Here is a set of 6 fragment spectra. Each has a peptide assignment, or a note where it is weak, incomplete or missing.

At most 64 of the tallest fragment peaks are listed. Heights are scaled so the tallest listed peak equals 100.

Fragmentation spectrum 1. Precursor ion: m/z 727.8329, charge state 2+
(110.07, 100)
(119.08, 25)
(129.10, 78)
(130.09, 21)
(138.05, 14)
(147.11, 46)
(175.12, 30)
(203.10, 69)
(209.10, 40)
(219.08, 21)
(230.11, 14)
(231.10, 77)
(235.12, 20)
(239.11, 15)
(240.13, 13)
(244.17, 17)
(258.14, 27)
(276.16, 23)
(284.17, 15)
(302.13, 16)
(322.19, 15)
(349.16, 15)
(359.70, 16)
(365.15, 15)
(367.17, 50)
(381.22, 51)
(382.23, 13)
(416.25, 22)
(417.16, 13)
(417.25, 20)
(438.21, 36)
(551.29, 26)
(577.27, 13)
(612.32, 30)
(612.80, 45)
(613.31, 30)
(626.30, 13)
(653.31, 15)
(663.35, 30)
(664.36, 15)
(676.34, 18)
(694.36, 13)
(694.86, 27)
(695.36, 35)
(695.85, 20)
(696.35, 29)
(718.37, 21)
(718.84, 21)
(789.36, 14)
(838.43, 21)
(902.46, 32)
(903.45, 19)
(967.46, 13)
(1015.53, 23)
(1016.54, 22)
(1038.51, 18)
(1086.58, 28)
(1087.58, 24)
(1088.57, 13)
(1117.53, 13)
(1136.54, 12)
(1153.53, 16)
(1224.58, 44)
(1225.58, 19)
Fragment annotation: -
Peptide: none found

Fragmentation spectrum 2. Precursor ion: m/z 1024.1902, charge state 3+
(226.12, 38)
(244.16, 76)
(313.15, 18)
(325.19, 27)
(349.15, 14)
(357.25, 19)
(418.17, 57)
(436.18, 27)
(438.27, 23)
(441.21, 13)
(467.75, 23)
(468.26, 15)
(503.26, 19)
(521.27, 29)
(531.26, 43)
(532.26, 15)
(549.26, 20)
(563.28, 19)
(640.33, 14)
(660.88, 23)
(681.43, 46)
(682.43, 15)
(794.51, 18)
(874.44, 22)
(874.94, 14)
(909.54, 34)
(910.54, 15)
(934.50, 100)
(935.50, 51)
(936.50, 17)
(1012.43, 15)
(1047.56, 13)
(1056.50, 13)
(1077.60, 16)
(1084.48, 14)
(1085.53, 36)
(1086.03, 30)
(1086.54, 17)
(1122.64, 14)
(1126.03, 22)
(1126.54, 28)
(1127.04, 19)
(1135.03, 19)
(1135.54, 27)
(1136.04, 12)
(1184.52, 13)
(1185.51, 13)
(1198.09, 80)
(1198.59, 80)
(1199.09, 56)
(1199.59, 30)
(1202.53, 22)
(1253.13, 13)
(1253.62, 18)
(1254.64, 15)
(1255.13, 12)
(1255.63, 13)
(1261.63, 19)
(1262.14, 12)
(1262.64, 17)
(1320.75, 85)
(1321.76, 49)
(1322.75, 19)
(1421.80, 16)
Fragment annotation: -
Peptide: no peptide assigned

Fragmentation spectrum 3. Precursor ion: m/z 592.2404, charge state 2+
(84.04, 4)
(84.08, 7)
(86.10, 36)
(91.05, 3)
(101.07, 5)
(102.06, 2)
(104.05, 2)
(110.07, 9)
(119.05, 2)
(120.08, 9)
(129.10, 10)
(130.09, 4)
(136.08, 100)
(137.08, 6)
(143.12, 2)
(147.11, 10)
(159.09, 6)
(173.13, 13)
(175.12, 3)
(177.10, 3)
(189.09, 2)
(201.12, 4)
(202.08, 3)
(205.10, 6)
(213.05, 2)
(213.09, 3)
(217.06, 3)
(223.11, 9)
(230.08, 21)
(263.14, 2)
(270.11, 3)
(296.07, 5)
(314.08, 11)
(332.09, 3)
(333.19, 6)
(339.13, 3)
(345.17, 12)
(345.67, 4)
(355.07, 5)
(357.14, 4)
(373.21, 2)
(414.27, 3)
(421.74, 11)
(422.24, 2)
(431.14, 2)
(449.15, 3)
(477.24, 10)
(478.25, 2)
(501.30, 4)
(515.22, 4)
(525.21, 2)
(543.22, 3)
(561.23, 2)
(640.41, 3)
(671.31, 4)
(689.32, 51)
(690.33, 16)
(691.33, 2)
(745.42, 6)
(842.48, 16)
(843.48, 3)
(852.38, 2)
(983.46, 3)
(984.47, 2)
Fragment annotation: -
Peptide: no reliable match

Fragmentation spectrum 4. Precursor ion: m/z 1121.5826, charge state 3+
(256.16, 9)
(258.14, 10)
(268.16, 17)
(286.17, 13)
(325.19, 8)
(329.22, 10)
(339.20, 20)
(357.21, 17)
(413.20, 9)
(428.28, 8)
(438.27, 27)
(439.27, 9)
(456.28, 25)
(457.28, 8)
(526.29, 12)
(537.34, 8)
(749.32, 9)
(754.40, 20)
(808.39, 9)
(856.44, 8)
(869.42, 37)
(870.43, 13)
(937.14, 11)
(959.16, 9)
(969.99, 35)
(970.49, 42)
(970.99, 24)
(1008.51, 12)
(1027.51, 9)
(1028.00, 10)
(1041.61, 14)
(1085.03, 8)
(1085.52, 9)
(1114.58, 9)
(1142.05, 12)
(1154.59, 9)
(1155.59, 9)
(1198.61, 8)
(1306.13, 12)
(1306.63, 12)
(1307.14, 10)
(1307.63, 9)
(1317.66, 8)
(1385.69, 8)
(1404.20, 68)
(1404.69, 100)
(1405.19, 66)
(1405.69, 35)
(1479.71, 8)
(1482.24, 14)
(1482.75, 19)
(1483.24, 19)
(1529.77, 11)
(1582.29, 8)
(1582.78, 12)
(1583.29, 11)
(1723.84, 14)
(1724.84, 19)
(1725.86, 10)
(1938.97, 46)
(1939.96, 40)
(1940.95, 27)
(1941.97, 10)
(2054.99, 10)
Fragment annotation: -
Peptide: not identified

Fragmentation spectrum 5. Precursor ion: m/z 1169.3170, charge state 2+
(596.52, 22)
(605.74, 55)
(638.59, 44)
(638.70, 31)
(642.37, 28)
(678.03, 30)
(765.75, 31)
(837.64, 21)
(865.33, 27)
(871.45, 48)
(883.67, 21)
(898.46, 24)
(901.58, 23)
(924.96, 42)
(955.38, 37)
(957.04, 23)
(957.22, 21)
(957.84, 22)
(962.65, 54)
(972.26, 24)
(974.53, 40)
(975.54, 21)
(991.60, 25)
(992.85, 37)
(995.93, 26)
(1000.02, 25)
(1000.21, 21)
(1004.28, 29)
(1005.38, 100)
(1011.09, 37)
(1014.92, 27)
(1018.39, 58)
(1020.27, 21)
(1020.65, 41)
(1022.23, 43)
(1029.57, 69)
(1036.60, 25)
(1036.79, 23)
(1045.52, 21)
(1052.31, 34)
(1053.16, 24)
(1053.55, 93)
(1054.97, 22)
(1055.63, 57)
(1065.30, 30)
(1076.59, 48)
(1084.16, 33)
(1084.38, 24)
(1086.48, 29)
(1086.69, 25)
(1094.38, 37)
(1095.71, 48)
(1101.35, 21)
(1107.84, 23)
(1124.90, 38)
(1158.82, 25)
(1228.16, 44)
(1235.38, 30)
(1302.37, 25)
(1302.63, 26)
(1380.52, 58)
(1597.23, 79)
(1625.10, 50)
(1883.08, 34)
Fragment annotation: -
Peptide: unassigned

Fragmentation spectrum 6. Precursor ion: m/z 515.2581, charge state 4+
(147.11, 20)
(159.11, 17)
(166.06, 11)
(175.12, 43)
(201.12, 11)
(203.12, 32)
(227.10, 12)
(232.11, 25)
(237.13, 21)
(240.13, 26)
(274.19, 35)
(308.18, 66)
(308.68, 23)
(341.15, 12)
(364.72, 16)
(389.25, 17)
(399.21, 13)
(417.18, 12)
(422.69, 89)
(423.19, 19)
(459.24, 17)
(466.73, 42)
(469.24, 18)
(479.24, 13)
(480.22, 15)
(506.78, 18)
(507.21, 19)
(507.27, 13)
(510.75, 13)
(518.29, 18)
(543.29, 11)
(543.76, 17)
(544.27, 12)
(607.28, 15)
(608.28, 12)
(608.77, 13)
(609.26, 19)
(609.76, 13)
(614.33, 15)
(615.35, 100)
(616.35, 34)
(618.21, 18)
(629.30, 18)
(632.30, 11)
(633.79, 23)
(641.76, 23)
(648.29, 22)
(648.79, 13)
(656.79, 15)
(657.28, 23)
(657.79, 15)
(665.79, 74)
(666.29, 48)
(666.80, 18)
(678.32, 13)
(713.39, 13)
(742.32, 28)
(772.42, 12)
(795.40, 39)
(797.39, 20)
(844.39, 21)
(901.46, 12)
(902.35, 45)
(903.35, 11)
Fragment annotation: 175.12 is y1 +R | 795.40 is y14++ | 615.35 is y16+++ +RP | 341.15 is b6++ | 466.73 is b9++ +PGP | 543.76 is b11++ +PG | 632.30 is y5-H3PO4 | 507.27 is b5-H2O | 510.75 is prec-H2O++++
Peptide: (ac)-DGRPGRPGPPGQLIT(ph)FNR isolated at M+1
ID confidence: 90%
Explained intensity: 19%
Bonds covered: 6 of 17

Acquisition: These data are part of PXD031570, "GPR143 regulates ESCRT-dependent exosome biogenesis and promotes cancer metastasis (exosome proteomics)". The sample was prepared from Homo sapiens. The study asks how the receptor GPR143 affects ESCRT-dependent exosome biogenesis and the protein cargo of exosomes in cancer cells. Exosomes purified from MCF7 breast cancer cells expressing a control shRNA or a GPR143 shRNA were compared by proteomics. Each exosome sample appears to have been run as six gel slices, in three replicates per group. MS/MS acquired on Q Exactive. Low-resolution MS/MS; allow 0.5 m/z on fragment masses.